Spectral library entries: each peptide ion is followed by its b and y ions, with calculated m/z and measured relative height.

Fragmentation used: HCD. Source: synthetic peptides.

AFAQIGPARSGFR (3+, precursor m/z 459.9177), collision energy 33
175.119	7	y1
219.113	21	b2
290.150	3	b3
395.720	6	y7++
424.230	36	y8++
466.241	3	y4
480.772	38	y9++
544.802	32	y10++
580.320	100	y11++
653.854	7	y12++

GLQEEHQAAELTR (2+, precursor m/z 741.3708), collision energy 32
171.113	18	b2
175.119	21	y1
276.167	10	y2
299.171	22	b3
389.251	20	y3
428.214	10	b4
463.246	30	y8++
518.293	15	y4
527.767	10	y9++
557.257	7	b5
589.330	33	y5
592.289	12	y10++
656.318	24	y11++
660.367	69	y6
694.315	23	b6
712.860	9	y12++
788.426	77	y7
822.374	18	b7
893.411	14	b8
925.485	100	y8
964.448	10	b9
1054.528	47	y9
1093.491	12	b10
1183.570	50	y10
1206.575	8	b11
1311.629	8	y11

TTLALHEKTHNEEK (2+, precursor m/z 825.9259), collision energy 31
147.113	8	y1
203.103	22	b2
276.155	18	y2
316.187	31	b3
387.224	52	b4
405.198	11	y3
500.308	8	b5
519.241	33	y4
576.276	41	y9++
623.831	10	b11++
632.818	33	y10++
637.367	24	b6
656.300	24	y5
668.336	44	y11++
688.352	31	b12++
724.878	41	y12++
752.873	69	b13++
757.348	35	y6
766.409	26	b7
775.402	16	y13++
885.442	36	y7
894.504	17	b8
995.552	9	b9
1014.485	50	y8
1132.611	13	b10
1151.544	100	y9
1246.654	13	b11
1264.628	32	y10
1335.665	22	y11
1375.696	14	b12
1448.749	6	y12
1504.739	3	b13

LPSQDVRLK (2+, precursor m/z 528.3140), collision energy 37
147.113	5	y1
211.144	12	b2
260.197	3	y2
298.176	2	b3
379.730	3	y6++
398.719	3	b7++
416.298	8	y3
423.246	16	y7++
471.772	91	y8++
515.366	65	y4
541.262	2	b5
630.393	28	y5
758.452	30	y6
796.431	3	b7
845.484	100	y7
942.537	23	y8

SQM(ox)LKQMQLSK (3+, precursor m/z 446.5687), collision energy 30
147.113	56	y1
216.098	59	b2
234.145	64	y2
347.229	36	y3
363.133	18	b3
366.689	3	b6++
431.744	17	y7++
475.287	26	y4
476.217	10	b4
488.286	31	y8++
561.804	100	y9++
604.312	11	b5
606.328	40	y5
625.833	5	y10++
732.371	12	b6
734.387	48	y6
862.482	18	y7

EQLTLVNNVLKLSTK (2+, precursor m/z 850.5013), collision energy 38
147.113	21	y1
248.160	17	y2
258.108	100	b2
335.193	35	y3
371.193	20	b3
448.277	31	y4
472.240	9	b4
508.809	3	y9++
576.372	45	y5
585.324	4	b5
614.885	3	y11++
665.409	8	y12++
689.456	37	y6
721.951	2	y13++
788.524	9	y7
902.567	9	y8
1016.610	29	y9
1115.678	24	y10
1228.762	13	y11
1329.810	13	y12
1442.894	4	y13

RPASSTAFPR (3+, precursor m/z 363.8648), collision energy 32
136.589	4	y2++
175.119	69	y1
210.124	4	y3++
254.161	22	b2
272.172	100	y2
325.198	34	b3
412.230	25	b4
419.240	74	y3
490.277	72	y4
499.262	19	b5
591.325	13	y5
600.310	17	b6
671.347	10	b7
678.357	3	y6